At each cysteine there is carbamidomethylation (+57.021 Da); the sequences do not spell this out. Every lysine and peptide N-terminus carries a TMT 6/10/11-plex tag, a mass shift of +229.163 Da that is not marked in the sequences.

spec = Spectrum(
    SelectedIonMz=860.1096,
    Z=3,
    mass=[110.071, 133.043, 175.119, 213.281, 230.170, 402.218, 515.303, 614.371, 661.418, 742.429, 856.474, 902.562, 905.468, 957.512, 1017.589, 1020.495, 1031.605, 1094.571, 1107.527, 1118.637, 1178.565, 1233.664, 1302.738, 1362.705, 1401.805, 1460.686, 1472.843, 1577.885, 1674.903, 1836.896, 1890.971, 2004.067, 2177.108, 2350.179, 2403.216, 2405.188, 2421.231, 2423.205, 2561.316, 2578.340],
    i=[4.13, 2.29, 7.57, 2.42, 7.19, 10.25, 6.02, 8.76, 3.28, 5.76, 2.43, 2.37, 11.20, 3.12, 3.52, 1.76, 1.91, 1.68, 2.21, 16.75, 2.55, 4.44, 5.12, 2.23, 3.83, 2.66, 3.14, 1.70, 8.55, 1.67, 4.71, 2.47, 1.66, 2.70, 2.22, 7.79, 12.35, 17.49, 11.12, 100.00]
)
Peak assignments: y1 +R at 175.119, y3 +KE at 661.418, y6 +QIE at 1031.605, y7 +S at 1118.637, y8 +D at 1233.664, y9 +E at 1362.705, y13 at 1836.896, y16 +IVQ at 2177.108, b2 +GD at 402.218, b3 +I at 515.303, b4 +V at 614.371, b5 +Q at 742.429, b6 +N at 856.474, b11 at 1460.686, C(cam) immonium at 133.043, whole tag at 230.170
Best match: GDIVQNCSLEDSQIEKER, probability 99%
Modifications: only the fixed ones | Error: -1.6 ppm | Explained intensity: 28% | Bond coverage: 11 of 17 | Protein: Cytochrome b-c1 complex subunit 1, mitochondrial (UQCRC1, P31930) | Position in protein: 148-165 | Species: Homo sapiens | Termini: one end was not made by the enzyme | Residues whose order the peaks leave open: G1-D2, C7-L9, Q13-E15, K16-E17

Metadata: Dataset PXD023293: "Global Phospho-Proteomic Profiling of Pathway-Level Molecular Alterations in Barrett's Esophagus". Taxon: Homo sapiens. Experimental condition: material: esophageal biopsy; multiplexed: Barrett's esophagus, paired adjacent normal and non-Barrett's control biopsies. For digestion, trypsin was used. The data come from Q Exactive HF-X. These are deconvoluted peaks, so an ion of higher charge, the precursor included, can appear at its 1+ m/z.